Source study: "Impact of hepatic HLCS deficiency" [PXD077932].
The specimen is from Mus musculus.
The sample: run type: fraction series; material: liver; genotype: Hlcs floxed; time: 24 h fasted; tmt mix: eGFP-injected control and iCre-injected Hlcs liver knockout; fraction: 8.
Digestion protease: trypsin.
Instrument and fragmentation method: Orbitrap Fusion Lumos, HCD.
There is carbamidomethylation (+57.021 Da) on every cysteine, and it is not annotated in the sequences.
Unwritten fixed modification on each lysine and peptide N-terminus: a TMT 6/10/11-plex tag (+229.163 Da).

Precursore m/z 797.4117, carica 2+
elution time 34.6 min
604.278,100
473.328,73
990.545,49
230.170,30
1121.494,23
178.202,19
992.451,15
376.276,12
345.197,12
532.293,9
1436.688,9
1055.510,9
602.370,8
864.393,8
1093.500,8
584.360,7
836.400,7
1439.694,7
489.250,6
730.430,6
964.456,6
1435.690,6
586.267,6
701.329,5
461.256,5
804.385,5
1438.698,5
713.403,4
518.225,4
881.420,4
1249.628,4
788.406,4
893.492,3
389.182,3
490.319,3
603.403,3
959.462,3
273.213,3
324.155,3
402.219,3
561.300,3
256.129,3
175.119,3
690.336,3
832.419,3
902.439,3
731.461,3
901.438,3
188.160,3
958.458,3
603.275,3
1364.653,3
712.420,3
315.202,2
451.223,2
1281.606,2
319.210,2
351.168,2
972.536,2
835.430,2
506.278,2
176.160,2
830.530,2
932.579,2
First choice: DGSDPYQEPK
How sure: almost certain
Formula: C64[13C]8H110N14[15N]2O24 | Calculated monoisotopic mass: 1592.8088 Da | Explained intensity: 75% | Cleavages seen: 9 of 9 | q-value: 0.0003 | Neutral mass: 1592.809 Da
Annotated peaks:
604.278,100 "b(4)"
473.328,73 "y(2)"
990.545,49 "y(6)"
230.170,30 "tag ion"
1121.494,23 "b(8)"
178.202,19 "?"
992.451,15 "b(7)"
376.276,12 "y(1)"
345.197,12 "b(1)"
532.293,9 "?"
1436.688,9 "?"
1055.510,9 "?"
602.370,8 "y(3)"
864.393,8 "b(6)"
1093.500,8 "a(8)"
584.360,7 "y(3)-H2O"
836.400,7 "a(6)"
1439.694,7 "?"
489.250,6 "b(3)"
730.430,6 "y(4)"
964.456,6 "a(7)"
1435.690,6 "?"
586.267,6 "b(4)-H2O"
701.329,5 "b(5)"
461.256,5 "a(3)"
804.385,5 "?"
1438.698,5 "?"
713.403,4 "y(4)-NH3"
518.225,4 "internal PYQE"
881.420,4 "?"
1249.628,4 "y(9)"
788.406,4 "parent-H2O++"
893.492,3 "y(5)"
389.182,3 "internal PYQ"
490.319,3 "?"
603.403,3 "?"
959.462,3 "?"
273.213,3 "?"
324.155,3 "?"
402.219,3 "b(2)"
561.300,3 "?"
256.129,3 "?"
175.119,3 "?"
690.336,3 "?"
832.419,3 "?"
902.439,3 "?"
731.461,3 "?"
901.438,3 "?"
188.160,3 "?"
958.458,3 "?"
603.275,3 "?"
1364.653,3 "?"
712.420,3 "y(4)-H2O"
315.202,2 "?"
451.223,2 "?"
1281.606,2 "?"
319.210,2 "?"
351.168,2 "?"
972.536,2 "y(6)-H2O"
835.430,2 "?"
506.278,2 "?"
176.160,2 "?"
830.530,2 "?"
932.579,2 "?"